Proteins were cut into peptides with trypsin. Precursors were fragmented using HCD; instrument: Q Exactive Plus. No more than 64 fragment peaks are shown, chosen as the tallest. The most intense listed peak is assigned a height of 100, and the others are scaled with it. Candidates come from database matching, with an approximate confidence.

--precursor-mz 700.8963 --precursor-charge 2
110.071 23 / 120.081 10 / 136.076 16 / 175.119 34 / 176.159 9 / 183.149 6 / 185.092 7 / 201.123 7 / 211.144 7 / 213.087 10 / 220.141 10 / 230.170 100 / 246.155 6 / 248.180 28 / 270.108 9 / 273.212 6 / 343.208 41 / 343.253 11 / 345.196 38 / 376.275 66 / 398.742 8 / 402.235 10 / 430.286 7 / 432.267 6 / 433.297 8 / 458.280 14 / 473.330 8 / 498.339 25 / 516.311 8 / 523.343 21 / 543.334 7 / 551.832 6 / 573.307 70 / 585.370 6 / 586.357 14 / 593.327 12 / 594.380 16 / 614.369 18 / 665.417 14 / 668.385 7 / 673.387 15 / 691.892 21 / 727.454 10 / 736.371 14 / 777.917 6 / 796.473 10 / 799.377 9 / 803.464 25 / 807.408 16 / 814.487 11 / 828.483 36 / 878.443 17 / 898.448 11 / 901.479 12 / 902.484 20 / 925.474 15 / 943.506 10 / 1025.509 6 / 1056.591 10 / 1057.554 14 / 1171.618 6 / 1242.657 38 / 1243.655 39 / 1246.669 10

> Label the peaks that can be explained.
y1 at 376.275, y2 at 523.343, y3 at 594.380, y4 at 665.417, y5 at 828.483, y6 at 943.506, y7 at 1056.591, b1 at 345.196, b2 at 458.280, b3 at 573.307, b4 at 736.371, b5 at 807.408, b6 at 878.443, b7 at 1025.509, a2 at 430.286, prec-H2O 2+ at 691.892, immonium F at 120.081, immonium Y at 136.076, tag ion at 230.170

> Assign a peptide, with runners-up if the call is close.
[TMT6plex]-DLDYAAFK[TMT6plex]
Probability: 99%

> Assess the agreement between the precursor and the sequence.
Compared with the calculated m/z (700.8949), the error amounts to +2.0 ppm.